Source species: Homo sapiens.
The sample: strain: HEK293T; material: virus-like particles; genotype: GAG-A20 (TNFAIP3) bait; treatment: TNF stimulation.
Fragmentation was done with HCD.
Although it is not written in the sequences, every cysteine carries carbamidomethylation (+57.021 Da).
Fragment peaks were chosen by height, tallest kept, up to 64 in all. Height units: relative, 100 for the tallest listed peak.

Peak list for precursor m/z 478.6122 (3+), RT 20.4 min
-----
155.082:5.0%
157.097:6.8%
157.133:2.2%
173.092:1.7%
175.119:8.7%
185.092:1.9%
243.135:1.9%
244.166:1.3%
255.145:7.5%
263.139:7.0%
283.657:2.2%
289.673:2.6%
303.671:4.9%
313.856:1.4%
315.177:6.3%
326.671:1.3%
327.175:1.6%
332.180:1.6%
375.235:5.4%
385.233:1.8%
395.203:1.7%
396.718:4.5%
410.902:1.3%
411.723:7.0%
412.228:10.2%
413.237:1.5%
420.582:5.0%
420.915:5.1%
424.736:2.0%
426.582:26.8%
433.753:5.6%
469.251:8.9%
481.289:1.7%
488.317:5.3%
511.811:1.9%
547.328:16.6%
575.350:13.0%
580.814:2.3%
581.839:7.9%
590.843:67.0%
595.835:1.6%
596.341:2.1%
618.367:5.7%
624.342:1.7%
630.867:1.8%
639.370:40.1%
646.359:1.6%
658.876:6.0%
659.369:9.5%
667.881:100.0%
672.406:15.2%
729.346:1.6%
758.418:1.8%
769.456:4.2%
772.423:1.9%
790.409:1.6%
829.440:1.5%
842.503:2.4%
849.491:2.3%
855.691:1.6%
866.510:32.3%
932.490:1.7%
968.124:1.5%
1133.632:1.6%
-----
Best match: VGPSARPPPSLSLR
Estimated probability: 99%
Molecular formula: C63H108N20O18; Calculated mass: 1432.8150 Da; Bonds covered: 12 of 13; From protein: Prostaglandin F2 receptor negative regulator (PTGFRN, Q9P2B2); Position in protein: 147-160; Organism: Homo sapiens; Observed mass: 1432.815 Da; Order not fixed by the main ion series: S12-L13
Interpreted peaks: 175.12: y_1 +R, 375.24: y_3 +SL, 488.32: y_4 +L, 575.35: y_5 +S, 672.41: y_6 +P, 769.46: y_7 +P, 385.23: y_7++, 866.51: y_8 +P, 511.81: y_9++ +R, 547.33: y_10++ +A, 590.84: y_11++ +S, 639.37: y_12++ +P, 426.58: y_12+++, 667.88: y_13++ +G, 157.10: b_2 +VG, 849.49: y_8-NH3, 581.84: y_11-H2O++, 658.88: y_13-H2O++, 659.37: y_13-NH3++, 155.08: internal GP, 185.09: internal PS, 315.18: internal SAR, 412.23: internal PSAR